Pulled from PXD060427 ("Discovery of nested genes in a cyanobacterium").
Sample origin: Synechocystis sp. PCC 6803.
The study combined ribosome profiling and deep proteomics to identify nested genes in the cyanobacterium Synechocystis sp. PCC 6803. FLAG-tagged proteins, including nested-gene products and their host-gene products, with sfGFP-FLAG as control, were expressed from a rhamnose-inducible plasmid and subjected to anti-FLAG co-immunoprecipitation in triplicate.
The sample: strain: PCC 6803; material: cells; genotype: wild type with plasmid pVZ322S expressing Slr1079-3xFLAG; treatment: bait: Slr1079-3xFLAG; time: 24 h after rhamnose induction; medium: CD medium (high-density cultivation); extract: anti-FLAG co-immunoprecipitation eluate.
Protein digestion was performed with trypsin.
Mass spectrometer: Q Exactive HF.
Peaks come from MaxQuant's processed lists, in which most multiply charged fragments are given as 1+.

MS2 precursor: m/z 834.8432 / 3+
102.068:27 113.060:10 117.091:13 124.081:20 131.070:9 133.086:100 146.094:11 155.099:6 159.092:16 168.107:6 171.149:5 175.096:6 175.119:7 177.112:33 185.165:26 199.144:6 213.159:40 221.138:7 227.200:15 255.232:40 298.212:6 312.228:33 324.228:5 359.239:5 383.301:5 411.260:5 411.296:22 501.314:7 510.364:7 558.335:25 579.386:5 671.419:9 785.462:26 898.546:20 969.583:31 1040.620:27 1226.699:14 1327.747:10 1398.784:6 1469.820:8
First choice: VIVVVSPLLIAATWAAINIGAAAIR
How sure: near certain, 99%
Matched intensity: 55%; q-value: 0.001; Source protein: Photosystem II reaction center protein Y (psbY, P73676); Residues: 5-29
Labelled peaks: 175.119 (y1); 359.239 (y3); 501.314 (y5); 558.335 (y6); 671.419 (y7); 785.462 (y8); 898.546 (y9); 969.583 (y10); 1040.620 (y11); 1226.699 (y12); 1327.747 (y13); 1398.784 (y14); 1469.820 (y15); 213.159 (b2); 312.228 (b3); 411.296 (b4); 510.364 (b5); 579.386 (b6-H2O); 185.165 (a2); 383.301 (a4); 171.149 (VV-CO internal); 199.144 (VV internal); 298.212 (VVV internal); 324.228 (PLL internal); 411.260 (SPLL internal); 159.092 (immonium W)